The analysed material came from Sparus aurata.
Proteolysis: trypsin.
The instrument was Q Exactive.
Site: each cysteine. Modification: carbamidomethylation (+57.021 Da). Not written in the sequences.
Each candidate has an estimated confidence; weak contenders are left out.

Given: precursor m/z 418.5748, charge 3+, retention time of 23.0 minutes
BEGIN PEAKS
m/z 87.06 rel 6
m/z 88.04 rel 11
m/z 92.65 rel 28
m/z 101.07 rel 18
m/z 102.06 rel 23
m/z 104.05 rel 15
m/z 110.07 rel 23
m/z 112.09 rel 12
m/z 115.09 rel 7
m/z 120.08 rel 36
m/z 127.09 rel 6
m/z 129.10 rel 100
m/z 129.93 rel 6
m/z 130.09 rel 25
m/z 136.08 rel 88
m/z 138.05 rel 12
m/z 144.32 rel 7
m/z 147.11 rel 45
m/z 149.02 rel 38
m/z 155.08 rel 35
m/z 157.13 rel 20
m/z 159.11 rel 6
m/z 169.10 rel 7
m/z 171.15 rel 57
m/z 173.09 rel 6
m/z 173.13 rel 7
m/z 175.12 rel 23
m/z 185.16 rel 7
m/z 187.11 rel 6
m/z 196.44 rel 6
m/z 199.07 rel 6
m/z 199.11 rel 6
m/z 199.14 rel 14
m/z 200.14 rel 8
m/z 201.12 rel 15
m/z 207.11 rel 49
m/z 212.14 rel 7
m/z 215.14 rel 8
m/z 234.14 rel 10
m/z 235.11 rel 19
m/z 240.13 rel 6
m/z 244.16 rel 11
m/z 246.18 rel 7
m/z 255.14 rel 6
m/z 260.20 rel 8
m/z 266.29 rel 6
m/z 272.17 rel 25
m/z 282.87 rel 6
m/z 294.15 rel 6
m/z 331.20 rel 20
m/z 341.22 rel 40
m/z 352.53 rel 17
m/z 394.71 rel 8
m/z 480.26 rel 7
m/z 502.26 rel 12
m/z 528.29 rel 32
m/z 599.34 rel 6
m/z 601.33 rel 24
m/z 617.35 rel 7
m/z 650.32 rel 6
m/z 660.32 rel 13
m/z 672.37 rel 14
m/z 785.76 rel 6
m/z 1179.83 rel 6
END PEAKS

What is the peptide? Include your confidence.
VVPGIKEEAPSK
Probability correct: 0.99

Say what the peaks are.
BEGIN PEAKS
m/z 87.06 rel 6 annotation none
m/z 88.04 rel 11 annotation none
m/z 92.65 rel 28 annotation none
m/z 101.07 rel 18 annotation none
m/z 102.06 rel 23 annotation immonium E
m/z 104.05 rel 15 annotation none
m/z 110.07 rel 23 annotation none
m/z 112.09 rel 12 annotation none
m/z 115.09 rel 7 annotation none
m/z 120.08 rel 36 annotation none
m/z 127.09 rel 6 annotation none
m/z 129.10 rel 100 annotation y1-H2O
m/z 129.93 rel 6 annotation none
m/z 130.09 rel 25 annotation y1-NH3
m/z 136.08 rel 88 annotation none
m/z 138.05 rel 12 annotation none
m/z 144.32 rel 7 annotation none
m/z 147.11 rel 45 annotation y1
m/z 149.02 rel 38 annotation none
m/z 155.08 rel 35 annotation none
m/z 157.13 rel 20 annotation none
m/z 159.11 rel 6 annotation none
m/z 169.10 rel 7 annotation none
m/z 171.15 rel 57 annotation a2
m/z 173.09 rel 6 annotation none
m/z 173.13 rel 7 annotation none
m/z 175.12 rel 23 annotation none
m/z 185.16 rel 7 annotation none
m/z 187.11 rel 6 annotation none
m/z 196.44 rel 6 annotation none
m/z 199.07 rel 6 annotation none
m/z 199.11 rel 6 annotation none
m/z 199.14 rel 14 annotation b2
m/z 200.14 rel 8 annotation none
m/z 201.12 rel 15 annotation none
m/z 207.11 rel 49 annotation none
m/z 212.14 rel 7 annotation none
m/z 215.14 rel 8 annotation none
m/z 234.14 rel 10 annotation y2
m/z 235.11 rel 19 annotation none
m/z 240.13 rel 6 annotation none
m/z 244.16 rel 11 annotation none
m/z 246.18 rel 7 annotation none
m/z 255.14 rel 6 annotation none
m/z 260.20 rel 8 annotation none
m/z 266.29 rel 6 annotation none
m/z 272.17 rel 25 annotation none
m/z 282.87 rel 6 annotation none
m/z 294.15 rel 6 annotation none
m/z 331.20 rel 20 annotation y3
m/z 341.22 rel 40 annotation none
m/z 352.53 rel 17 annotation y10+++
m/z 394.71 rel 8 annotation y7++
m/z 480.26 rel 7 annotation none
m/z 502.26 rel 12 annotation none
m/z 528.29 rel 32 annotation y10++
m/z 599.34 rel 6 annotation none
m/z 601.33 rel 24 annotation none
m/z 617.35 rel 7 annotation none
m/z 650.32 rel 6 annotation none
m/z 660.32 rel 13 annotation y6
m/z 672.37 rel 14 annotation none
m/z 785.76 rel 6 annotation none
m/z 1179.83 rel 6 annotation none
END PEAKS